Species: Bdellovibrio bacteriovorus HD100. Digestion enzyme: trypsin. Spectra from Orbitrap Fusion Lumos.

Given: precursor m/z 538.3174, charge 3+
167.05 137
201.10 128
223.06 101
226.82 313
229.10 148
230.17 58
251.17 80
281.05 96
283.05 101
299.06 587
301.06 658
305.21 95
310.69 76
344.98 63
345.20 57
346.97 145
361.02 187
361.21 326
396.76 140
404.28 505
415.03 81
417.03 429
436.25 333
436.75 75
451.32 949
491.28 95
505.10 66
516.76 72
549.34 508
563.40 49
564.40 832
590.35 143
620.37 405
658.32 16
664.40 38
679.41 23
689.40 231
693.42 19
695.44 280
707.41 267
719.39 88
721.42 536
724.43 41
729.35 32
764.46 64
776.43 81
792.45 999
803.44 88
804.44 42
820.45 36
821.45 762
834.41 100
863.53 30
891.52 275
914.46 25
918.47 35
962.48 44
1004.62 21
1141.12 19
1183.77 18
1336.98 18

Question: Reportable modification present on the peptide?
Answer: Yes. On the peptide: a TMTpro tag on the N-terminus and a TMTpro tag on K9.

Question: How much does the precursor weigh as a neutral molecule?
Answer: The neutral mass is 1611.930 Da, from (m/z − 1.00728) × 3.

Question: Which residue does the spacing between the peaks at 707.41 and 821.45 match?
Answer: They sit 114.04 apart, and that matches asparagine (N) (residue mass 114.04).

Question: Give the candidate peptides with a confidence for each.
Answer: [+304.2071]-MLASNPMIK[+304.2071], 99%

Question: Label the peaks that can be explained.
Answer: 451.32 y1, 564.40 y2, 821.45 b5, 549.34 b2, 620.37 b3, 436.25 b1, 695.44 y3, 707.41 b4, 689.40 b4-H2O, 305.21 whole tag, 803.44 b5-H2O, 679.41 a4

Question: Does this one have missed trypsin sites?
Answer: Zero missed sites.